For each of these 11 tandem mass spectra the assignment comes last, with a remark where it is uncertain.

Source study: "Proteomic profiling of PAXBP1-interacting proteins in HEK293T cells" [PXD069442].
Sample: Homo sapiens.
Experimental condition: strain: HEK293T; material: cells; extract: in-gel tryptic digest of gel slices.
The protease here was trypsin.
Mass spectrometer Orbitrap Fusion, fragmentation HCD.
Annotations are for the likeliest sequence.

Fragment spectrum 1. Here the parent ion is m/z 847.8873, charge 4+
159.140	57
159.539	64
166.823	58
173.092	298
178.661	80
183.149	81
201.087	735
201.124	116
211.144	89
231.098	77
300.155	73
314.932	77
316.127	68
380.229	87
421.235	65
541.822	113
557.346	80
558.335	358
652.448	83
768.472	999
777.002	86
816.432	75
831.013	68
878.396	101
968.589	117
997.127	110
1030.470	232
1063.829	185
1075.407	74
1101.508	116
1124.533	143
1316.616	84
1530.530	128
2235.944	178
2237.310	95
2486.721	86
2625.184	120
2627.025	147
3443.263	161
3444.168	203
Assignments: 558.335 [y5] | 768.472 [y7 +PI] | 968.589 [y9 +SL] | 541.822 [y10^2 +N] | 1101.508 [y19^2] | 1030.470 [y27^3] | 201.087 [b2 +AE] | 300.155 [b3 +V] | 173.092 [a2] | 183.149 [int. LP-CO] | 201.124 [int. VT] | 211.144 [int. LP] | 231.098 [int. TE]
Call: AEVTEEVEDGKEEDEEEETENSLPIPASKR, low, 60%

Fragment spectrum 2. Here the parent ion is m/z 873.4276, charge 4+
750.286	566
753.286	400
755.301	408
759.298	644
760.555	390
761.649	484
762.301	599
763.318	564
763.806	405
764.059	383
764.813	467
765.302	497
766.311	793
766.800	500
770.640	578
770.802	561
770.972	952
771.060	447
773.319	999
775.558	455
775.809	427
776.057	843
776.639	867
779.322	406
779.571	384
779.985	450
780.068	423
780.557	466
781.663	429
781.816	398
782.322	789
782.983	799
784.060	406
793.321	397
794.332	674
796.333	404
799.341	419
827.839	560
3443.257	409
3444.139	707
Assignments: no ion series assigned
Call: none found

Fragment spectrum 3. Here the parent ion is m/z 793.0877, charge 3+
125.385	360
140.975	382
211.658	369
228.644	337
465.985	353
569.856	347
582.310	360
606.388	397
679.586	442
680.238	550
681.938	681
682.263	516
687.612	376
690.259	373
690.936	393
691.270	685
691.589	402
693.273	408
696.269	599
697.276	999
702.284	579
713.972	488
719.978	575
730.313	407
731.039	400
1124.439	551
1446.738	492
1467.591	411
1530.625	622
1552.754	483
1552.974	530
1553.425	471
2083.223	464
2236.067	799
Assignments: no ion series assigned
Call: unidentified

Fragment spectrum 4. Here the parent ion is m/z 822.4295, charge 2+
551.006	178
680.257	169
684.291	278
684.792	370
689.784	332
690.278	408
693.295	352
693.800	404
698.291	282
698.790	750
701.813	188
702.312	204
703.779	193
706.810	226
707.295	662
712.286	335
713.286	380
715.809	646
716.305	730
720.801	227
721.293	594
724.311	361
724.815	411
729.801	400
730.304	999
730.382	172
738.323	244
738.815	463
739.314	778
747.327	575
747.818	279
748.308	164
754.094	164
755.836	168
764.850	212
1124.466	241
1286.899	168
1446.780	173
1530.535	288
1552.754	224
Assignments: no ion series assigned
Call: none found

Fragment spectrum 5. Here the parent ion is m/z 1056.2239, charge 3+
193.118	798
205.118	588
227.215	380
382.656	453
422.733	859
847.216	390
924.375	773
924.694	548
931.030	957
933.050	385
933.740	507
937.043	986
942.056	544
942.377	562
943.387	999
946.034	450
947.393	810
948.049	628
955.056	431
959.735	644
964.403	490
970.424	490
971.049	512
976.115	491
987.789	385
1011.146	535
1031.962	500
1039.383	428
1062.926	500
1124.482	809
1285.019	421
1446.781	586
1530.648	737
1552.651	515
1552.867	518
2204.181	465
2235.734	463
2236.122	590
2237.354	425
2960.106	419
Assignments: no ion series assigned
Call: unknown

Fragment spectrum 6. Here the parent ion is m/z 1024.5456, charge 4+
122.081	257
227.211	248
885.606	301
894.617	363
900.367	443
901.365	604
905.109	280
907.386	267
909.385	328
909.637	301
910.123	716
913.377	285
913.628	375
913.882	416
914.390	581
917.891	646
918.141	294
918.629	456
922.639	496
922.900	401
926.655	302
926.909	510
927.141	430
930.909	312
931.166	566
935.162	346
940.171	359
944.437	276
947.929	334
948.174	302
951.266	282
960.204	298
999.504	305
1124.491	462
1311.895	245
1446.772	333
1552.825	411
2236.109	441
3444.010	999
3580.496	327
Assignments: no ion series assigned
Call: not identified

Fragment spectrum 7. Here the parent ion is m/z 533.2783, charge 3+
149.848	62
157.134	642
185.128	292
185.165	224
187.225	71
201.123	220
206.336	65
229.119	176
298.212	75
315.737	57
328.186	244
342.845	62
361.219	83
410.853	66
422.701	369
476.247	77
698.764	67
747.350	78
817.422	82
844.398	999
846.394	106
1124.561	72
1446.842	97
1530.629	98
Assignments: no ion series assigned
Call: no reliable match

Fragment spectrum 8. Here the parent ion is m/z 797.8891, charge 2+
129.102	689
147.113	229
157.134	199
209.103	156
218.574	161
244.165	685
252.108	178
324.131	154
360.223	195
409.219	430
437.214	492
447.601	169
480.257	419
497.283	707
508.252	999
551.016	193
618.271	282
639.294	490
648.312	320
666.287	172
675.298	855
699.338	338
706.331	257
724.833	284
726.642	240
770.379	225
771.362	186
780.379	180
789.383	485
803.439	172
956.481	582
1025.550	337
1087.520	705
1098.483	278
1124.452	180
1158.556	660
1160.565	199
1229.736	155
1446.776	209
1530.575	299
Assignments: 147.113 [y1 +K] | 360.223 [y3 +NV] | 497.283 [y4 +H] | 699.338 [y6 +SD] | 770.379 [y7 +A] | 956.481 [y9 +SV] | 1087.520 [y10 +M] | 1158.556 [y11 +A] | 648.312 [y12^2 +H] | 437.214 [b4] | 508.252 [b5 +A] | 639.294 [b6 +M] | 1098.483 [b11] | 618.271 [b12^2 +H] | 675.298 [b13^2 +N] | 724.833 [b14^2 +V] | 129.102 [y1-H2O] | 480.257 [y4-NH3] | 666.287 [b13-H2O^2] | 157.134 [a2] | 409.219 [a4] | 209.103 [int. HA] | 252.108 [int. HN] | 324.131 [int. DHA]
Call: ALDHAMSVASDHNVK, very high, 99%

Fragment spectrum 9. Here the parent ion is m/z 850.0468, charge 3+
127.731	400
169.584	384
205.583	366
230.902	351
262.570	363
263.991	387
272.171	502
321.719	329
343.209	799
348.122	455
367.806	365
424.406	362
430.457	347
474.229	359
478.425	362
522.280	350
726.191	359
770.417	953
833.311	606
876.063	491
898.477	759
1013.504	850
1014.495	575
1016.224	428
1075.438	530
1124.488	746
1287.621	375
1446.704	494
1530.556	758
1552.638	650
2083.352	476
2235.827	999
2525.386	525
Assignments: 272.171 [y2 +PR] | 343.209 [y3 +A] | 770.417 [y8] | 898.477 [y9 +Q] | 1013.504 [y10 +D] | 833.311 [b7] | 1075.438 [b9 +LE] | 348.122 [int. TMD]
Call: (-17.03)-QSRM(+15.99)DTDLETMDLDQGGEALAPR, high, 90%

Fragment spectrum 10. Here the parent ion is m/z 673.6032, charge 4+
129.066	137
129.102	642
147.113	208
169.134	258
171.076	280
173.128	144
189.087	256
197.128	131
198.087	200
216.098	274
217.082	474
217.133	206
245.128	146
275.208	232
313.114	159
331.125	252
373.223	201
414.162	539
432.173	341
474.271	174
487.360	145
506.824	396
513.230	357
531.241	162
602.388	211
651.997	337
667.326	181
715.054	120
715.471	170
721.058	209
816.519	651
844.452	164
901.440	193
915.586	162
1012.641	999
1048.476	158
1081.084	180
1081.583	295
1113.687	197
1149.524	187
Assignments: 147.113 [y1 +K] | 275.208 [y2 +K] | 487.360 [y4 +LV] | 602.388 [y5 +D] | 715.471 [y6 +I] | 816.519 [y7 +T] | 915.586 [y8 +V] | 1012.641 [y9 +P] | 506.824 [y9^2] | 1113.687 [y10 +T] | 844.452 [y15^2] | 1081.084 [y19^2] | 721.058 [y19^3] | 217.082 [b2 +TD] | 331.125 [b3 +N] | 432.173 [b4 +T] | 531.241 [b5 +V] | 129.102 [y1-H2O] | 313.114 [b3-H2O] | 414.162 [b4-H2O] | 513.230 [b5-H2O] | 189.087 [a2] | 169.134 [int. VP-CO] | 197.128 [int. VP] | 198.087 [int. NT-H2O] | 216.098 [int. NT] | 217.133 [int. PF-CO] | 245.128 [int. PF] | 373.223 [int. PFK] | 474.271 [int. PFKT] | 1081.583 [y19^2 13C]
Call: TDNTVPFKTPSNEM(+15.99)TPVTIDLVKK, very high, 99%

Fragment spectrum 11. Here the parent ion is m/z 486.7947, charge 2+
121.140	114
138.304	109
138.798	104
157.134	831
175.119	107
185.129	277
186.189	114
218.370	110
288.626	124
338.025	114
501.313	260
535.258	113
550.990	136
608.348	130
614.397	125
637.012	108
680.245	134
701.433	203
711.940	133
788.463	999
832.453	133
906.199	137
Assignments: 175.119 [y1 +R] | 501.313 [y4 +NIV] | 701.433 [y6 +LS] | 788.463 [y7 +S] | 185.129 [b2 +IA] | 157.134 [a2]
Call: IASLSNIVR, moderate, 75%